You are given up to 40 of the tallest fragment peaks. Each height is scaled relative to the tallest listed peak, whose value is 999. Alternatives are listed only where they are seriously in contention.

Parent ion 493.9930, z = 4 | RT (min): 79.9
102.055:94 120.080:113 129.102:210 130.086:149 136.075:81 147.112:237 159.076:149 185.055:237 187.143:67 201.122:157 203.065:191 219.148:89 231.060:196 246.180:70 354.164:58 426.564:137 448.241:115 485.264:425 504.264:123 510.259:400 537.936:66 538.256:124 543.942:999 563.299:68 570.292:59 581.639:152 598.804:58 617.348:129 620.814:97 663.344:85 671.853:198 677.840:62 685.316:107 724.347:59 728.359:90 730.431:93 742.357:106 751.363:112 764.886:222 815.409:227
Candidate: DDITGEPLIRRSDDNEK
Confidence: very likely
Runners-up: nothing close
Monoisotopic mass: 1971.9498 Da
Precursor error: -3.5 ppm
Bond coverage: 5 of 16
Taxon: Homo sapiens
Measured neutral mass: 1971.943 Da
Stretches of unproven order: G5-E6, P7-E16
Identified fragments:
147.112 → y1
671.853 → y11++
448.241 → y11+++
764.886 → y13++
510.259 → y13+++
815.409 → y14++
543.942 → y14+++
581.639 → y15+++
231.060 → b2
129.102 → y1-H2O
130.086 → y1-NH3
663.344 → y11-NH3++
203.065 → a2
159.076 → TG internal
102.055 → imm(E)

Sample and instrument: Organism(s): Homo sapiens. The sample: material: colorectal tissue, microdissected cells (FFPE); clinical group: adenoma. Digest: trypsin. Fragmentation method: HCD.